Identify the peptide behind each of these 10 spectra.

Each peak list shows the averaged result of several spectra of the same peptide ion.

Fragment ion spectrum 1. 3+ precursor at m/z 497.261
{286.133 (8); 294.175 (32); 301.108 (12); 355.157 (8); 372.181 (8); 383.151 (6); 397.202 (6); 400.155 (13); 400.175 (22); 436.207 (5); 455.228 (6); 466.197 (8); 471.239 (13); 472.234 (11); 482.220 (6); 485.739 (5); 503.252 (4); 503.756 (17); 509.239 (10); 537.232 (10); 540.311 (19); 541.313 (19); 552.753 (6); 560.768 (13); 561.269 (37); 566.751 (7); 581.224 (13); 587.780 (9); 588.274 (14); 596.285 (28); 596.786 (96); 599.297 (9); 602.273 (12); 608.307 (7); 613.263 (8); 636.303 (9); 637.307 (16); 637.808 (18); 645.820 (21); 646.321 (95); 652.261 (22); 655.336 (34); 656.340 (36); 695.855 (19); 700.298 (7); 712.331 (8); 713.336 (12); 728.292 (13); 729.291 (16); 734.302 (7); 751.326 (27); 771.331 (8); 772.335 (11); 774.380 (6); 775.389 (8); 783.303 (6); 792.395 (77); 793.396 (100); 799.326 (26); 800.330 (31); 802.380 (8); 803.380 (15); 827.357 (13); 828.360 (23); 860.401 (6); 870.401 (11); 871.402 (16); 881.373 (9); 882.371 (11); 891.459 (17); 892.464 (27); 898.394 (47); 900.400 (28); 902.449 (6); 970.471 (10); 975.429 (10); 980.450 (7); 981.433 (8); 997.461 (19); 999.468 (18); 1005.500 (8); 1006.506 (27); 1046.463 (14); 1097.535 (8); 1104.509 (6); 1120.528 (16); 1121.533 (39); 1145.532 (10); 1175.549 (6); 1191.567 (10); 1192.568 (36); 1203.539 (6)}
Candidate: VVVADN[Deamidated]VHDFVFK
ID confidence: confident, 99%
Competing matches: none
Molecular formula: C70H104N16O20; Monoisotopic mass: 1488.7613 Da; Explained intensity: 41%; Bond coverage: 11 of 12; Protein: Protein disulfide-isomerase (PDI, P52588); Residues: 382-394; Organism: Zea mays; Residues the ladder does not order: F12-K13
Marked peaks: 294.175 y2+, 400.155 int HDF, 503.756 y8++, 509.239 int DFVF, 540.311 y4+, 552.753 y9-NH3++, 561.269 y9++, 587.780 y10-H2O++, 588.274 y10-NH3++, 596.786 y10++, 599.297 b6+, 637.307 y11-H2O++, 637.808 y11-NH3++, 646.321 y11++, 655.336 y5+, 695.855 y12++, 774.380 y6-H2O+, 775.389 y6-NH3+, 792.395 y6+, 891.459 y7+, 1006.506 y8+, 1097.535 b10+, 1104.509 y9-NH3+, 1121.533 y9+, 1175.549 y10-NH3+, 1192.568 y10+

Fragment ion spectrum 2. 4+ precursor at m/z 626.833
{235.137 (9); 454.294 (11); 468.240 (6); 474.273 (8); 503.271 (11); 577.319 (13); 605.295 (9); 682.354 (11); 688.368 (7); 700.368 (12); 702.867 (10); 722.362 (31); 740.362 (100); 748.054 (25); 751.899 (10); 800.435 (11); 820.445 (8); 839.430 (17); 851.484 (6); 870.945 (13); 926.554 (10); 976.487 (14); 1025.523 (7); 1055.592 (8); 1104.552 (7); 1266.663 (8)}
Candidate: YVPPAHVPTVPELQHVPAAYYR
ID confidence: fairly confident, 90%
Competing matches: none
Molecular formula: C119H174N30O30; Monoisotopic mass: 2503.3012 Da; Explained intensity: 58%; Bond coverage: 7 of 21; Residues the ladder does not order: Y1-V2, P3-V7, P8-V10, P11-L13, P17-R22
Marked peaks: 468.240 int PELQ, 605.295 int PELQH, 722.362 y12++, 740.362 y6+, 748.054 y20+++, 839.430 y7+, 870.945 y15++, 976.487 y8+, 1104.552 y9+

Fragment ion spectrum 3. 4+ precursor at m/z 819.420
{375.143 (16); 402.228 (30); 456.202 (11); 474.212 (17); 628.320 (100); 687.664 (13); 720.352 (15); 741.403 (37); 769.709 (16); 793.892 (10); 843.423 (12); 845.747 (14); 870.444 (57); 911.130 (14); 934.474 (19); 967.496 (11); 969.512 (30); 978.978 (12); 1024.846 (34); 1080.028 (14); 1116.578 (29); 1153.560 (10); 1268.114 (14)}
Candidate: TTGDVATVGITDHAQGHLGEVVFVELPEPGTK
ID confidence: fairly confident, 90%
Competing matches: none
Molecular formula: C144H228N38O49; Monoisotopic mass: 3273.6517 Da; Explained intensity: 80%; Bond coverage: 9 of 31; Residues the ladder does not order: G3-D4, A6-V22, P27-E28, P29-K32
Marked peaks: 375.143 b4+, 402.228 y4+, 456.202 b5-H2O+, 474.212 b5+, 628.320 y6+, 720.352 b22+++, 741.403 y7+, 870.444 y8+, 934.474 y27+++, 967.496 y28+++, 969.512 y9+, 1024.846 y30+++, 1080.028 b22++, 1116.578 y10+, 1153.560 b23++

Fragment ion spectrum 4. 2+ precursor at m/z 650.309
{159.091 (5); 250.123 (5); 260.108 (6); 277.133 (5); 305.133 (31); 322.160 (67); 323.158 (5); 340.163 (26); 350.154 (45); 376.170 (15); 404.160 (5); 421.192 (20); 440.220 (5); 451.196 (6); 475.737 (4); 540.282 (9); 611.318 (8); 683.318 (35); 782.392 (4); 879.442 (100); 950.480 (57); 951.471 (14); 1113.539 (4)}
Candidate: WYAPVSQQPSH
ID confidence: confident, 99%
Competing matches: none
Molecular formula: C60H82N16O17; Monoisotopic mass: 1298.6044 Da; Explained intensity: 84%; Bond coverage: 6 of 10; Residues the ladder does not order: S6-Q8, P9-H11
Marked peaks: 159.091 imm W, 322.160 a2+, 323.158 a2+ isotope, 340.163 y3+, 350.154 b2+, 421.192 b3+, 440.220 y8++, 451.196 y4-NH3+, 475.737 y9++, 540.282 int PVSQQ, 683.318 y6+, 782.392 y7+, 879.442 y8+, 950.480 y9+, 951.471 y9+ isotope, 1113.539 y10+

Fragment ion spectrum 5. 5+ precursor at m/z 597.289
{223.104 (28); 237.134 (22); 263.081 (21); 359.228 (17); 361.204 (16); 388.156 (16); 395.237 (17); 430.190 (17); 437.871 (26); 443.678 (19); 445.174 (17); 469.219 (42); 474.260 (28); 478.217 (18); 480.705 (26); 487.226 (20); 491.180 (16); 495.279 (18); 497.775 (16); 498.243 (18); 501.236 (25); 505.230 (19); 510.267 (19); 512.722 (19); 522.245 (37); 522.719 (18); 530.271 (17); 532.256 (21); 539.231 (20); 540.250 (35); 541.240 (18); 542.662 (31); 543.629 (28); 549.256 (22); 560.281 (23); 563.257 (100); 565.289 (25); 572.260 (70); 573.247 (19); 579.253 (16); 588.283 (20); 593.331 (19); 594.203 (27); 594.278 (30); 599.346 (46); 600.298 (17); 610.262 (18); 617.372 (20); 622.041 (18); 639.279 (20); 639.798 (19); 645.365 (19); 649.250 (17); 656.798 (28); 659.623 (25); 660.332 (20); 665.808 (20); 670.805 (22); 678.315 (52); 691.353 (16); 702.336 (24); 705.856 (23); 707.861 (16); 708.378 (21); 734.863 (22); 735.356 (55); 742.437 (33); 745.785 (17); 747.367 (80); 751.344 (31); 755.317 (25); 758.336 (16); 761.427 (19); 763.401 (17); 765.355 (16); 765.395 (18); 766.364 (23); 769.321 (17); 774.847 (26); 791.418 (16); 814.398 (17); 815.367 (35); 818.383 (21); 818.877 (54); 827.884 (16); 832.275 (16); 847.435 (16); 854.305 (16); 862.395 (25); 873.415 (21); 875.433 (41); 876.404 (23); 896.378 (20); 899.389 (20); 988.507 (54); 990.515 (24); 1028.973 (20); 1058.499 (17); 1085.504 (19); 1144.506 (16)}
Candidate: YSHVMHISSTVSGQLDDHLQSWDALR
ID confidence: confident, 99%
Competing matches: none
Molecular formula: C129H196N38O42S; Monoisotopic mass: 2981.4090 Da; Explained intensity: 32%; Bond coverage: 13 of 25; Residues the ladder does not order: Y1-H3, M5-H6, I7-S8, S9-T10, V11-Q14, D16-H18, A24-R26
Marked peaks: 223.104 a2+, 359.228 y3+, 388.156 b3+, 469.219 b4-H2O+, 474.260 y4+, 478.217 b8++, 487.226 b4+, 505.230 int HVMH, 512.722 b9-H2O++, 563.257 b10-H2O++, 572.260 b10++, 660.332 y5+, 678.315 y11++, 734.863 y12++, 747.367 y6+, 755.317 b6+, 814.398 b15++, 818.383 y14-H2O++, 818.877 y14-NH3++, 862.395 y15-NH3++, 875.433 y7+, 988.507 y8+

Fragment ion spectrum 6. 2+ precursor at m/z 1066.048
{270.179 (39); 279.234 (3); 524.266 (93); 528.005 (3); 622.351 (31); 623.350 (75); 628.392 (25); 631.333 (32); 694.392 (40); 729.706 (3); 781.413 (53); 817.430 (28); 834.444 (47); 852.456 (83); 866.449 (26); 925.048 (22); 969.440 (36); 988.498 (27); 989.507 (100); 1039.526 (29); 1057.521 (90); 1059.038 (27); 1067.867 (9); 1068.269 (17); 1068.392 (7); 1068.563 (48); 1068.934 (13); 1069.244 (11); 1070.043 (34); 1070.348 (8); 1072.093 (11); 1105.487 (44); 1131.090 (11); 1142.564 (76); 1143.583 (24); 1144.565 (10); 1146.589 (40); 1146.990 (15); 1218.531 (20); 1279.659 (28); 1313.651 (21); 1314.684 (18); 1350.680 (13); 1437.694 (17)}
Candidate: VTSHVVASAHPVEGEGGVGSVR
ID confidence: fairly confident, 90%
Competing matches: none
Molecular formula: C90H147N29O31; Monoisotopic mass: 2130.0818 Da; Explained intensity: 64%; Bond coverage: 8 of 21; Residues the ladder does not order: V1-V5, P11-E13, G14-E15, G16-R22
Marked peaks: 270.179 int VVA, 524.266 b5+, 623.350 b6+, 631.333 y7+, 694.392 b7+, 781.413 b8+, 817.430 y9+, 834.444 b9-H2O+, 852.456 b9+, 989.507 b10+, 1057.521 prec-NH3++, 1068.563 b11-H2O+, 1142.564 y12+, 1143.583 y12+ isotope, 1279.659 y13+, 1314.684 b13+, 1350.680 y14+, 1437.694 y15+

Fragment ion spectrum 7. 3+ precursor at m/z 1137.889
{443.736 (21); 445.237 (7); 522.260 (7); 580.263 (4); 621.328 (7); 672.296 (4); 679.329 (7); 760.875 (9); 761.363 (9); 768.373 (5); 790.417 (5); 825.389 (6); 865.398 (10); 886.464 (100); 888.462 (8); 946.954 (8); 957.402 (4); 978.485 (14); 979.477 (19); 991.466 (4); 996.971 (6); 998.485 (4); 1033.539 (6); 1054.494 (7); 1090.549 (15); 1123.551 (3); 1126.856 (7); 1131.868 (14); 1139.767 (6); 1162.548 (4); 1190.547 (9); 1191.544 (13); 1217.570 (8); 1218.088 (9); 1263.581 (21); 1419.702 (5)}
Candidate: VDHLDVADLPMLNTDLETNGGTGFPPAVEAFR
ID confidence: fairly confident, 90%
Competing matches: none
Molecular formula: C150H231N39O50S; Monoisotopic mass: 3410.6453 Da; Explained intensity: 69%; Bond coverage: 12 of 31; Residues the ladder does not order: V1-D5, A7-D8, P10-D15, L16-E17, N19-T22, P25-A27, E29-R32
Marked peaks: 443.736 y8++, 522.260 y4+, 580.263 b5+, 621.328 y5+, 672.296 int PMLNTD, 679.329 b6+, 760.875 y15++, 825.389 b15++, 865.398 b8+, 886.464 y8+, 978.485 b9+, 996.971 b18++, 1033.539 y9+, 1090.549 y10+, 1131.868 prec-H2O+++, 1217.570 y23++, 1218.088 y23++ isotope, 1263.581 b24++, 1419.702 y14+

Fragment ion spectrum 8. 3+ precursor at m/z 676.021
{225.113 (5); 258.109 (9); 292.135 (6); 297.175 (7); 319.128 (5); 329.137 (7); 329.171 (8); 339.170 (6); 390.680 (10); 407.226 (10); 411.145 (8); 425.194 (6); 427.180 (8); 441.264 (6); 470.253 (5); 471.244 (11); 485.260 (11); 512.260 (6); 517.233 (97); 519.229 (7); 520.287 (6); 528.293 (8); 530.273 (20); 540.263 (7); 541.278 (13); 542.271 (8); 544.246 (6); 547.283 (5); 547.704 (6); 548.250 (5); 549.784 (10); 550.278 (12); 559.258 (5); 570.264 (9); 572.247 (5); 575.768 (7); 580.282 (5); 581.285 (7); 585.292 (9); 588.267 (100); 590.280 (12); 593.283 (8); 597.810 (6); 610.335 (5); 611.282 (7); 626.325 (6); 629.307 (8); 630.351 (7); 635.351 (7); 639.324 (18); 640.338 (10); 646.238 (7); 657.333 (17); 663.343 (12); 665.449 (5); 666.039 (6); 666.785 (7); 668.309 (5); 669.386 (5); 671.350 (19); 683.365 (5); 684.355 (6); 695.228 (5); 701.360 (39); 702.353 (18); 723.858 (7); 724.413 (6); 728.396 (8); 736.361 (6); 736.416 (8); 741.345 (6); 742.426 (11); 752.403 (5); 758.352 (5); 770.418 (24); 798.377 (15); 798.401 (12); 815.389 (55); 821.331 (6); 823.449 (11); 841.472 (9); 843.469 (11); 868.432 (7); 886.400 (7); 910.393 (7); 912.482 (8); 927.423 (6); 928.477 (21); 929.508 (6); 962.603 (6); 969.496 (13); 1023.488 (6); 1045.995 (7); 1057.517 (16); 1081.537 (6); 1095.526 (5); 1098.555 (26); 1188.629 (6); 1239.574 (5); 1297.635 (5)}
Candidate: VISVEELAQELNLAPTHY
ID confidence: confident, 99%
Competing matches: none
Molecular formula: C91H144N22O30; Monoisotopic mass: 2025.0419 Da; Explained intensity: 52%; Bond coverage: 11 of 17; Residues the ladder does not order: V1-E5, P15-T16, H17-Y18
Marked peaks: 258.109 int QE, 319.128 y2+, 329.137 int AQE, 470.253 int ELNL, 471.244 int VEEL, 517.233 y4+, 528.293 b5+, 570.264 y5-H2O+, 588.267 y5+, 593.283 y10++, 639.324 b6-H2O+, 640.338 b6-H2O+ isotope, 657.333 b6+, 701.360 y6+, 702.353 y6+ isotope, 741.345 y13-NH3++, 742.426 a7+, 752.403 b7-H2O+, 770.418 b7+, 798.377 y7-NH3+, 815.389 y7+, 823.449 b8-H2O+, 928.477 y8+, 969.496 b9+, 1057.517 y9+, 1081.537 b10-NH3+, 1098.555 b10+, 1239.574 y11-NH3+

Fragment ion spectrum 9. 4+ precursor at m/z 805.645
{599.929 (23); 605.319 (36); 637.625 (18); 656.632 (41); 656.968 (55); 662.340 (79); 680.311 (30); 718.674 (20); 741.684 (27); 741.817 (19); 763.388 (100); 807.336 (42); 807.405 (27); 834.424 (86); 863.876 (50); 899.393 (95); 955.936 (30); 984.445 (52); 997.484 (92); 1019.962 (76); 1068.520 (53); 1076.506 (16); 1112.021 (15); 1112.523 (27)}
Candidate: VFAC[Carbamidomethyl]HNSTVHEEAMLAIGALAYATGPDFVK
ID confidence: fairly confident, 90%
Competing matches: none
Molecular formula: C144H219N37O43S2; Monoisotopic mass: 3218.5529 Da; Explained intensity: 96%; Bond coverage: 13 of 29; Residues the ladder does not order: V1-A13, P26-K30
Marked peaks: 599.929 b16+++, 605.319 y5+, 637.625 b17+++, 656.632 b18+++, 656.968 b18+++ isotope, 662.340 y6+, 680.311 b19+++, 741.684 b21+++, 741.817 b13++, 763.388 y7+, 807.336 b14++, 834.424 y8+, 863.876 b15++, 899.393 b16++, 955.936 b17++, 984.445 b18++, 997.484 y9+, 1019.962 b19++, 1068.520 y10+, 1076.506 b20++, 1112.021 b21++, 1112.523 b21++ isotope

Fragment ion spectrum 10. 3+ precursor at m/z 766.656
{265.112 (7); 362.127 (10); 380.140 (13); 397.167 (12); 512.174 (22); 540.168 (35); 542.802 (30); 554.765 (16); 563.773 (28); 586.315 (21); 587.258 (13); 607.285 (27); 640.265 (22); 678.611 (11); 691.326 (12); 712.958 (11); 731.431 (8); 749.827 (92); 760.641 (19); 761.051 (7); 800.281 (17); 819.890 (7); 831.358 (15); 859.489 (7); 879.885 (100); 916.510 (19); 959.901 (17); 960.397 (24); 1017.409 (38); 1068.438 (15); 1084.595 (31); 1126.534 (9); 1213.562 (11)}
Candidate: YTDC[Carbamidomethyl]PYPC[Carbamidomethyl]DGTC[Carbamidomethyl]HHLVFR
ID confidence: fairly confident, 90%
Competing matches: none
Molecular formula: C99H140N28O30S3; Monoisotopic mass: 2296.9452 Da; Explained intensity: 68%; Bond coverage: 6 of 17; Residues the ladder does not order: Y1-T2, P7-D9, G10-R18
Marked peaks: 265.112 b2+, 362.127 b3-H2O+, 380.140 b3+, 512.174 a4+, 540.168 b4+, 554.765 y9-H2O++, 563.773 y9++, 640.265 y15+++, 678.611 y16+++, 749.827 y12++, 760.641 prec-H2O+++, 800.281 b6+, 831.358 y13++, 879.885 y14++, 959.901 y15++, 960.397 y15++ isotope, 1017.409 y16++, 1126.534 y9+

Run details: The biological material was derived from Zea mays. Fragmentation technique: CID.